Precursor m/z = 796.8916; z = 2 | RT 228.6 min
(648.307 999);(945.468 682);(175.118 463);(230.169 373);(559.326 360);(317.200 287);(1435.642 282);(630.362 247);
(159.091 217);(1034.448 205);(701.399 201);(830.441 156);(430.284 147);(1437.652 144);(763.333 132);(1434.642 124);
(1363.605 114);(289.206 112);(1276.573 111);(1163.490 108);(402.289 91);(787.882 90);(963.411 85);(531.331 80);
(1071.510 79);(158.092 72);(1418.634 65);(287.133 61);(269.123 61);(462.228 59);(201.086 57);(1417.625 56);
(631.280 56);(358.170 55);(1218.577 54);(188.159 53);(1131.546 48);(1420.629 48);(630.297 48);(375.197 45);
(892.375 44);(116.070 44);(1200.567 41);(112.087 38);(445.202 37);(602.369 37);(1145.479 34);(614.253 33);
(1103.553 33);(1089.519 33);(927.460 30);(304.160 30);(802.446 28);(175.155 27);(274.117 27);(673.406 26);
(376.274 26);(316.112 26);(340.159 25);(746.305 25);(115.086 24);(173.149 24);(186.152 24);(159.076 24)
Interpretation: [+229.1629]-SLEAAEDWSAER
Match confidence: 99%
PTMs: a TMT 6/10/11-plex tag on the N-terminus; Explained intensity: 83%; Backbone bonds with an ion: 11 of 11; Protein: Flagellar associated protein (CHLRE_09g387689v5, A0A2K3DDV4); Species: Chlamydomonas reinhardtii; Precursor neutral mass: 1591.769 Da
Peak assignments: {"imm. R-NH3": 112.09, "y1-NH3": 158.09, "int SA": 159.08, "imm. W": 159.09, "y1": 175.12, "int EA": 201.09, "intact tag": 230.17, "int WS": 274.12, "y2-NH3": 287.13, "a1": 289.21, "y2": 304.16, "int AED": 316.11, "b1": 317.20, "y3-NH3": 358.17, "y3": 375.20, "a2": 402.29, "b2": 430.28, "y4-NH3": 445.20, "y4": 462.23, "a3": 531.33, "b3": 559.33, "a4": 602.37, "y5-H2O": 630.30, "b4": 630.36, "y5-NH3": 631.28, "y5": 648.31, "a5": 673.41, "b5": 701.40, "y6-NH3": 746.31, "y6": 763.33, "precursor-H2O(2+)": 787.88, "a6": 802.45, "b6": 830.44, "y7": 892.38, "b7-H2O": 927.46, "b7": 945.47, "y8": 963.41, "y9": 1034.45, "a8": 1103.55, "b8": 1131.55, "y10-H2O": 1145.48, "y10": 1163.49, "b9-H2O": 1200.57, "b9": 1218.58, "y11": 1276.57}

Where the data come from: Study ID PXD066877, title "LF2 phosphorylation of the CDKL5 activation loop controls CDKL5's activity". This one is from Chlamydomonas reinhardtii. The sample: method: TMT 6-plex, Q Exactive Plus. Peptides were produced with trypsin as the protease. Fragmentation: HCD.